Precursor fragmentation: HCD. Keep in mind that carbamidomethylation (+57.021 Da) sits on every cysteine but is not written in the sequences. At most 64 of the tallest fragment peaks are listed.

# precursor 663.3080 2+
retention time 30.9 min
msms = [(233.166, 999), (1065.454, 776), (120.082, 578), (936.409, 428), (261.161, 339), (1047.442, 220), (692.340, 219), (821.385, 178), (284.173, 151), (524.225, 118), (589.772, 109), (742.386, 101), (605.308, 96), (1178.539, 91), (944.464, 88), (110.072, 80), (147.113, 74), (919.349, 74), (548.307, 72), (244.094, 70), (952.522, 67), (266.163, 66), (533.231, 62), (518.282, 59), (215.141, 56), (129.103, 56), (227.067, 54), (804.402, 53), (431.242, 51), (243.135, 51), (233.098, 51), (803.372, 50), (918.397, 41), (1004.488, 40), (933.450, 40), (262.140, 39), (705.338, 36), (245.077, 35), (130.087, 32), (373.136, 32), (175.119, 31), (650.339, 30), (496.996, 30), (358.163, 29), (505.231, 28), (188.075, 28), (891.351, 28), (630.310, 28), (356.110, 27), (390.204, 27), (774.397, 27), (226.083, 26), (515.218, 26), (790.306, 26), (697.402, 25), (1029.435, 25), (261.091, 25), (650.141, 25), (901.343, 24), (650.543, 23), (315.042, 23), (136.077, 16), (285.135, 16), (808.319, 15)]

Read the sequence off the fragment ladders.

The precursor's neutral mass is 1324.601 Da, given m/z 663.3080 and charge 2+.

The y series is read from the C-terminus and starts from water plus a proton (19.018):
y1 147.113: +128.095 = K
y2 284.173: +137.060 = H
y3 431.242: +147.069 = F
y5 605.308: +174.066 = tentatively S + S
y6 692.340: +87.032 = S
y7 821.385: +129.045 = E
y8 936.409: +115.024 = D
y9 1065.454: +129.045 = E
y10 1178.539: +113.085 = L/I
The gap from the last y ion to the whole peptide (MH+) is 147.07, which corresponds to F

Stepping through the b ions from the N-terminus, beginning from a proton (1.007):
b2 261.161: +260.154 = perhaps F + L/I (order unknown)
b3 390.204: +129.043 = E
b4 505.231: +115.027 = D

Reading, N- to C-terminus: FLEDES<174.066>FHK (unresolved stretches are given as masses). I and L are not distinguished.

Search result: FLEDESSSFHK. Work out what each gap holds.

174.066: SS, 174.064 by calculation
The whole peptide comes to 1324.594 Da, against 1324.601 measured.

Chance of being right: 0.99
Fragment assignments:
- y1, 147.11
- y2, 284.17
- y3, 431.24
- y5, 605.31
- y6, 692.34
- y7, 821.39
- y8, 936.41
- y9, 1065.45
- y9++, 533.23
- y10, 1178.54
- y10++, 589.77
- b2, 261.16
- b3, 390.20
- b4, 505.23
- y1-H2O, 129.10
- y1-NH3, 130.09
- y2-H2O, 266.16
- y7-H2O, 803.37
- y8-H2O, 918.40
- y9-H2O, 1047.44
- y9-H2O++, 524.23
- a2, 233.17
- int LE-CO, 215.14
- int ED-H2O, 227.07
- int LE, 243.14
- int ED, 245.08
- int FH, 285.14
- int LED, 358.16
- immonium H, 110.07
- immonium F, 120.08